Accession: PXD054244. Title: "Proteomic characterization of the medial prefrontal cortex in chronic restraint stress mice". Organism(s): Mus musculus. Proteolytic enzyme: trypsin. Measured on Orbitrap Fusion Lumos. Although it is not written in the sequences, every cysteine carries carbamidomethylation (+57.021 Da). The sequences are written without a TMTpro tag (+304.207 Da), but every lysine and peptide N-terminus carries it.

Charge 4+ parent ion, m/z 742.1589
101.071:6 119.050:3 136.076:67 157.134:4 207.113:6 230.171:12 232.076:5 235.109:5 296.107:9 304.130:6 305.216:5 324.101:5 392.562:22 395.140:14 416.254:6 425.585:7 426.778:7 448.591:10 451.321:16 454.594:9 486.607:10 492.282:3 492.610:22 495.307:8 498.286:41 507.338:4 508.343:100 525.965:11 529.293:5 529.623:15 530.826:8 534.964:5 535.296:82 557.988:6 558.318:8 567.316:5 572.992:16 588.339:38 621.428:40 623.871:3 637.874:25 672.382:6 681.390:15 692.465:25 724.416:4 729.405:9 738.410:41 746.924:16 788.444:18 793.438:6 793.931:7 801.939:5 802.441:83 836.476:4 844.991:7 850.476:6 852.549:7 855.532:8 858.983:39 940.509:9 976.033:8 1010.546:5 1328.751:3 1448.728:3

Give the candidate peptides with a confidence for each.
KDHADVSNQLYACYAIGK
Assignment confidence: 99%
Next best: -

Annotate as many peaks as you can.
imm. Q (101.071) | imm. Y (136.076) | int(YA-CO) (207.113) | int(AC) (232.076) | int(YA) (235.109) | int(CY-CO) (296.107) | intact tag (305.216) | int(CY) (324.101) | b5^3+ (392.562) | int(YAC) (395.140) | b6^3+ (425.585) | b2^2+ (426.778) | y1 (451.321) | b7^3+ (454.594) | b8^3+ (492.610) | b3^2+ (495.307) | y2 (508.343) | b4^2+ (530.826) | b9^3+ (535.296) | b10^3+ (572.992) | b5^2+ (588.339) | y3 (621.428) | b6^2+ (637.874) | b7-H2O^2+ (672.382) | b7^2+ (681.390) | y4 (692.465) | b8-H2O^2+ (729.405) | b8^2+ (738.410) | b9-H2O^2+ (793.438) | b9-NH3^2+ (793.931) | b9^2+ (802.441) | b10-NH3^2+ (850.476) | b2 (852.549) | y5 (855.532) | b10^2+ (858.983) | b11^2+ (940.509) | b12^2+ (976.033)

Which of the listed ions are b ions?
b2, b3, b4, b5, b6, b7, b8, b9, b10, b11 and b12.

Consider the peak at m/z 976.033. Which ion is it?
m/z 976.033 is assigned as b12^2+, that is, the first 12 residues (KDHADVSNQLYA), charge 2+.

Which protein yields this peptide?
V-type proton ATPase subunit B, brain isoform (Atp6v1b2, P62814), residues 413 to 430.